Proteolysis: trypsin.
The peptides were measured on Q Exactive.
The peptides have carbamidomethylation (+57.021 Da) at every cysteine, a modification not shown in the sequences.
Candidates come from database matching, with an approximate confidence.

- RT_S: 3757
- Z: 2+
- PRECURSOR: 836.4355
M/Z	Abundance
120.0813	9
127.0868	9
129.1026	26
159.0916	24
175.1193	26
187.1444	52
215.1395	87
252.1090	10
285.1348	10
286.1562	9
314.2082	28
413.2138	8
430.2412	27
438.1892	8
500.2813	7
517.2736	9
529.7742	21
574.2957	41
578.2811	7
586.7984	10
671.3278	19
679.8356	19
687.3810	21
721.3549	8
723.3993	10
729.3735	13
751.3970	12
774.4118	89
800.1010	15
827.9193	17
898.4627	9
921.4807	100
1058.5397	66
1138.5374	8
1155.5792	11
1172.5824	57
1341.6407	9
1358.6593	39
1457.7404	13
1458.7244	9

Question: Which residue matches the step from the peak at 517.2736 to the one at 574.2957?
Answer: Between the peaks lies a gap of 57.0221, matching glycine (G), for which the residue mass is 57.0215.

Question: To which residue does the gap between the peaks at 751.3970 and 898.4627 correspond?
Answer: Taking the difference yields 147.0657, in agreement with phenylalanine (F), residue mass 147.0684.

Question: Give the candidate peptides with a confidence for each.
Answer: TLVWNHFSLGSPASR
Assignment confidence: 99%

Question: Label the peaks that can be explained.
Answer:
120.0813	F immonium
159.0916	W immonium
175.1193	y1
187.1444	a2
215.1395	b2
252.1090	NH internal
285.1348	HF internal
286.1562	VW internal
314.2082	b3
413.2138	y4-NH3
430.2412	y4
438.1892	WNH internal
517.2736	y5
529.7742	y10++
574.2957	y6
578.2811	y11-NH3++
586.7984	y11++
671.3278	y12-NH3++
679.8356	y12++
687.3810	y7
723.3993	a6
729.3735	y13++
751.3970	b6
774.4118	y8
827.9193	precursor-NH3++
898.4627	b7
921.4807	y9
1058.5397	y10
1172.5824	y11
1341.6407	y12-NH3
1358.6593	y12
1457.7404	y13

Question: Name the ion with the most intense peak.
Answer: m/z 921.4807 = y9; the last 9 residues (FSLGSPASR), charge 1+.

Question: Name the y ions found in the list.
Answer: y1, y4, y5, y6, y7, y8, y9, y10, y11, y12 and y13.